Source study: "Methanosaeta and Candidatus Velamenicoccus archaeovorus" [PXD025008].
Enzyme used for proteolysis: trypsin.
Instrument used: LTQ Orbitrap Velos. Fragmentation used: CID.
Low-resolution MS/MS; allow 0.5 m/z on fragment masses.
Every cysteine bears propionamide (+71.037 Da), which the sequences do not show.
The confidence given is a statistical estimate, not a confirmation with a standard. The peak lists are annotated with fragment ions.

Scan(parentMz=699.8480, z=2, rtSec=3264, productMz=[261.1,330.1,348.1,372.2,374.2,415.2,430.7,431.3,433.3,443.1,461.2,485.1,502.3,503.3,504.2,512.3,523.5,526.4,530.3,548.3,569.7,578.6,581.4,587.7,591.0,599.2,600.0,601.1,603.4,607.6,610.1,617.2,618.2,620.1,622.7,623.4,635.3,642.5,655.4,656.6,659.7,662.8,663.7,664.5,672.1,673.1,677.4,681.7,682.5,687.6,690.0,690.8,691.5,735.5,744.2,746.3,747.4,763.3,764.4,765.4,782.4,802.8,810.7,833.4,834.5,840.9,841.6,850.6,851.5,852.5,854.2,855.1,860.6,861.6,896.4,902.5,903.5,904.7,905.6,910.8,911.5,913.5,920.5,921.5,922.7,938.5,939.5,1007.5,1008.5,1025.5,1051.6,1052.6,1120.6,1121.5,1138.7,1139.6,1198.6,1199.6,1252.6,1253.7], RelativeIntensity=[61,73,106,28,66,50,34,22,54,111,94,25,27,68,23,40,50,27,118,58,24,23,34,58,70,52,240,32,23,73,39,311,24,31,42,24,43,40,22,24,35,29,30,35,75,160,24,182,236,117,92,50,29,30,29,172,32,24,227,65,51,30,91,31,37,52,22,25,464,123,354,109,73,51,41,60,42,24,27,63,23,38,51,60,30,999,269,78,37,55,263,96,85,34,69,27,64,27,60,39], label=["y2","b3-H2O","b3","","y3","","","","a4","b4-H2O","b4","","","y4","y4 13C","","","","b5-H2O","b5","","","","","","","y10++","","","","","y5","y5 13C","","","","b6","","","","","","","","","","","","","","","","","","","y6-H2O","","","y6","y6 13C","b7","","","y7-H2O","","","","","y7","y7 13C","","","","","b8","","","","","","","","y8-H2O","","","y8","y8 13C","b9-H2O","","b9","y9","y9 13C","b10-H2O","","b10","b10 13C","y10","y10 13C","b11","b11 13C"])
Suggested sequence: EAFLSSFNEINK (confidence 99%)
Modified residues: none
Elemental formula: C63H95N15O21
Theoretical neutral mass: 1397.6827 Da
Precursor error: -0.9 ppm
Explained intensity: 59%
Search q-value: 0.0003
Residues the ladder does not order: E1-A2